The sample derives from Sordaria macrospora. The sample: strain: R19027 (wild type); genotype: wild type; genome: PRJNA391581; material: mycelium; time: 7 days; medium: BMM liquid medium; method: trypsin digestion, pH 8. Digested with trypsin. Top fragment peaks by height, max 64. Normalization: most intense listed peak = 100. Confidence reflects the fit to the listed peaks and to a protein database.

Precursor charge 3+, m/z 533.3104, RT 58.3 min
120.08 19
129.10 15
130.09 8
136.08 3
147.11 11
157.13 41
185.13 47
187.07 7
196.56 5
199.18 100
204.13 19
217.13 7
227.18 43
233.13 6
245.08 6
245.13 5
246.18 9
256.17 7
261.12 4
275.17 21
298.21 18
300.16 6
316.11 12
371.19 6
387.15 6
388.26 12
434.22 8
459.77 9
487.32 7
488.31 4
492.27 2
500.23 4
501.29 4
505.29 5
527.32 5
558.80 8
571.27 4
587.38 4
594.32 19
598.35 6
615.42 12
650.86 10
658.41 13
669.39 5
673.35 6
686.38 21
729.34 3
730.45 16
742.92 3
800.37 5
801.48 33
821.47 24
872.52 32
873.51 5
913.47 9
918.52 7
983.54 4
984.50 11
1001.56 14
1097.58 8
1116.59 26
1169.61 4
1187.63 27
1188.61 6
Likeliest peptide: ILALADEAADKVLAGK (confidence 0.99)
PTMs: none; Monoisotopic mass: 1596.9087 Da; Intensity explained: 75%; Bonds covered: 15 of 15; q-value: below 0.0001; Protein match: Uncharacterized protein (SMACR_00557, A0A8S9A5M3); Protein's organism: Sordaria macrospora; Observed mass: 1596.909 Da; Order not shown by the fragments: none
Annotation: y(1)-H2O+ (129.10), y(1)-NH3+ (130.09), y(1)+ (147.11), int. LA-CO (157.13), int. LA (185.13), int. AD (187.07), a(2)+ (199.18), y(2)+ (204.13), b(2)+ (227.18), int. DE (245.08), int. ALA (256.17), y(3)+ (275.17), b(3)+ (298.21), int. LAD (300.16), int. ADE (316.11), int. ALAD (371.19), int. ADEA (387.15), y(4)+ (388.26), y(5)+ (487.32), y(10)++ (501.29), y(11)++ (558.80), y(12)++ (594.32), y(6)+ (615.42), y(13)++ (650.86), y(14)++ (686.38), y(7)+ (730.45), y(15)++ (742.92), y(8)+ (801.48), y(9)+ (872.52), y(10)-H2O+ (983.54), y(10)+ (1001.56), y(11)+ (1116.59), y(12)-H2O+ (1169.61), y(12)+ (1187.63)